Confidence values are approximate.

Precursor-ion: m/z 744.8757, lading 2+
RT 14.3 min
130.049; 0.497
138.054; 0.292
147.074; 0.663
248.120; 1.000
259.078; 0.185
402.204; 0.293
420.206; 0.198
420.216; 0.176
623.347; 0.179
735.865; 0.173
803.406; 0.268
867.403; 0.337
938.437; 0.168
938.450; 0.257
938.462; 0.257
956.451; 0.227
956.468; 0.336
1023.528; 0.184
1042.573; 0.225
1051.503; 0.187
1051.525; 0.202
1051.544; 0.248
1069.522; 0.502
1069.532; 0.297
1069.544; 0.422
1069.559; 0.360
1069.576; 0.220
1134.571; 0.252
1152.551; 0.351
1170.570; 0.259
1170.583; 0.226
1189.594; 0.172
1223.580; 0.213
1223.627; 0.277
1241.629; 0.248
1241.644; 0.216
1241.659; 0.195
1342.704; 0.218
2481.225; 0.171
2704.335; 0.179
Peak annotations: 147.074 = y1; 248.120 = y2; 420.206 = y4; 1042.573 = y10; 1189.594 = y11; 956.451 = b9; 1069.532 = b10; 1170.583 = b11; 1241.629 = b12; 1342.704 = b13; 130.049 = y1-NH3; 402.204 = y4-H2O; 867.403 = b8-H2O; 938.437 = b9-H2O; 1051.525 = b10-H2O; 1152.551 = b11-H2O; 1223.627 = b12-H2O; 735.865 = precursor-H2O++
Rank 1: EGLM[Oxidation]TTVHAITATQ
Reliability: secure
Modified residues: oxidation on M4
Formula: C62H105N17O23S
Calculated monoisotopic mass: 1487.7290 Da
Error: +5.3 ppm
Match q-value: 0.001
Protein match: Glyceraldehyde-3-phosphate dehydrogenase (GAPDH, P04406)
Position in protein: 172-185
Organism: Homo sapiens
Observed mass: 1487.737 Da

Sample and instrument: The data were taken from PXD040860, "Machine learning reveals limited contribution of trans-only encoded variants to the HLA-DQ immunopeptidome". Species: Homo sapiens. Sample details: run type: fraction series; strain: IHW09060; material: HLA-homozygous B lymphoblastoid cells; medium: RPMI with 15% fetal bovine serum and sodium pyruvate; extract: HLA-DQ-bound peptides (SPVL3 antibody affinity eluate); fraction: RP-HPLC fraction 22. The peptides were not produced by a protease digestion step. Instrument of acquisition: TripleTOF 5600.